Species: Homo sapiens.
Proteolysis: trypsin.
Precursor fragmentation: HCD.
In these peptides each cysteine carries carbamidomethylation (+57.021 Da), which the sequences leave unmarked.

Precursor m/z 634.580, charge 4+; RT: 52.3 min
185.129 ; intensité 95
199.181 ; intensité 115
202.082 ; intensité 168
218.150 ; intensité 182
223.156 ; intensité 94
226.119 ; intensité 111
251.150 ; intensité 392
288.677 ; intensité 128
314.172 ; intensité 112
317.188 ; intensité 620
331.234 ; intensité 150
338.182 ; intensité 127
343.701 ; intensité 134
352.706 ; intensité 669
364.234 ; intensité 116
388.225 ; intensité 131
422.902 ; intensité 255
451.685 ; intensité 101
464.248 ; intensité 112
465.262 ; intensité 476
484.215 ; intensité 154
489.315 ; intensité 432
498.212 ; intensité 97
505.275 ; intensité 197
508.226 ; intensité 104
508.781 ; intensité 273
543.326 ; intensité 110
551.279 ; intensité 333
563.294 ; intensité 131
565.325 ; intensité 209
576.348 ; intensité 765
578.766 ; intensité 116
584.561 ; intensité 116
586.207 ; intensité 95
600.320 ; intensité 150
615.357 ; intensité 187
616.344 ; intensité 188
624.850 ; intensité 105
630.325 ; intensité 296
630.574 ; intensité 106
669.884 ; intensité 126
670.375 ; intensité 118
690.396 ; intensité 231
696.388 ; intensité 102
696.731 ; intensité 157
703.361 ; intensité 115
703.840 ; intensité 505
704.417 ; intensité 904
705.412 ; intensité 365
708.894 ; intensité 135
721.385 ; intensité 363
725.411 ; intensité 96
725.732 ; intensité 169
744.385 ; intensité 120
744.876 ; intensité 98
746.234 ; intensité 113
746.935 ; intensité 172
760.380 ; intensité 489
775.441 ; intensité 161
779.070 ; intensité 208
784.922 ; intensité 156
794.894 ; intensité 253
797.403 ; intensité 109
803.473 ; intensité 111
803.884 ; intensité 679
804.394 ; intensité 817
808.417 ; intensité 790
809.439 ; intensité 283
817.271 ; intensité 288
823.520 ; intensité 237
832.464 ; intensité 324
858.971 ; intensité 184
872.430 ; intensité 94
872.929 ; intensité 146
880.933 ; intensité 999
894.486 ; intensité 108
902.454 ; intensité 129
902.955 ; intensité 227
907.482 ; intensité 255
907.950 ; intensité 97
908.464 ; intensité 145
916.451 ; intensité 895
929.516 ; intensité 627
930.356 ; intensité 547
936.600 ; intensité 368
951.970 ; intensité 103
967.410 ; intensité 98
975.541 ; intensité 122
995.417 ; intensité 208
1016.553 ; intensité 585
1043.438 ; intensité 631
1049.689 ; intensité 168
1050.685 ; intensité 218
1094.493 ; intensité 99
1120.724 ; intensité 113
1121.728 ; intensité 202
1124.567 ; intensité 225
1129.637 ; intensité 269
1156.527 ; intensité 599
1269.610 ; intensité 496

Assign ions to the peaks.
y4 at 489.315 | y5 at 576.348 | y5 2+ at 288.677 | y6 2+ at 317.188 | y7 2+ at 352.706 | y8 at 775.441 | y8 2+ at 388.225 | y9 at 832.464 | y10 at 929.516 | y10 2+ at 465.262 | y11 at 1016.553 | y11 2+ at 508.781 | y12 at 1129.637 | y12 2+ at 565.325 | y13 3+ at 422.902 | y14 2+ at 690.396 | y15 2+ at 746.935 | y16 2+ at 803.473 | y19 2+ at 975.541 | y20 3+ at 696.388 | y21 3+ at 725.411 | b2 at 202.082 | b5 at 586.207 | b6 at 746.234 | b7 at 817.271 | b8 at 930.356 | b9 at 1043.438 | b10 at 1156.527 | b10 2+ at 578.766 | b11 at 1269.610 | b12 2+ at 703.840 | b13 2+ at 760.380 | b16 2+ at 880.933 | b17 2+ at 916.451 | b18 2+ at 951.970 | y6-H2O at 615.357 | y6-NH3 at 616.344 | y7-H2O 2+ at 343.701 | y13-H2O 2+ at 624.850 | b14-H2O 2+ at 794.894 | b16-NH3 2+ at 872.430 | b17-NH3 2+ at 907.950 | prec-NH3 4+ at 630.325 | internal-AL at 185.129 | internal-LH-CO at 223.156 | internal-PGA at 226.119 | internal-LH at 251.150 | internal-HLS at 338.182 | internal-LLH at 364.234 | prec-NH3 4+ isotope at 630.574 | b16-NH3 2+ isotope at 872.929

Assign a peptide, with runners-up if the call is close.
SNCSHCALLLLHLSPGAAGSSRVK
ID confidence: secure, 99%
Not ruled out: none close

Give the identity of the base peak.
The identity of the m/z 880.933 peak is b16 2+: the first 16 residues (SNCSHCALLLLHLSPG), charge 2+.

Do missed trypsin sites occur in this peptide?
1 skipped, after R22.